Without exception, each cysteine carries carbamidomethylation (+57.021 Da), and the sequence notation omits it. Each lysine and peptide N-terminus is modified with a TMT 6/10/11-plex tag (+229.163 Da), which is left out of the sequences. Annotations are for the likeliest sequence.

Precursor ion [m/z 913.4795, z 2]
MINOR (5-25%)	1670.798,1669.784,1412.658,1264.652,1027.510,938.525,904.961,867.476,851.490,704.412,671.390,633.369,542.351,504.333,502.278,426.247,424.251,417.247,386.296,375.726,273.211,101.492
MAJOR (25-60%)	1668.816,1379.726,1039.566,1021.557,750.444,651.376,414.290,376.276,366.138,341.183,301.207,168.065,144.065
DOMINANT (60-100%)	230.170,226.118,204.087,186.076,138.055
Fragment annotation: 376.28 = y1 +K, 504.33 = y2 +Q, 633.37 = y3 +E, 704.41 = y4 +A, 867.48 = y5 +Y, 1027.51 = y6 +C, 1412.66 = y9 +QEQ, 301.21 = b1 +A, 414.29 = b2 +I, 542.35 = b3 +Q, 671.39 = b4 +E, 273.21 = a1, 386.30 = a2, 904.96 = precursor-17^2+, 230.17 = intact tag
Candidate peptides:
* AIQEQCYAEQK (very strong, 99%)
Mods: only the fixed ones
Elemental formula: C73[13C]8H130N18[15N]2O25S
Calculated mass: 1824.9446 Da
Mass error: -0.1 ppm
Share of listed intensity explained: 33%
Bonds covered: 10 of 10

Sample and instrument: Organism of origin: Gallus gallus. Protein cleavage by trypsin. The instrument was Q Exactive Plus, and the fragmentation method was HCD.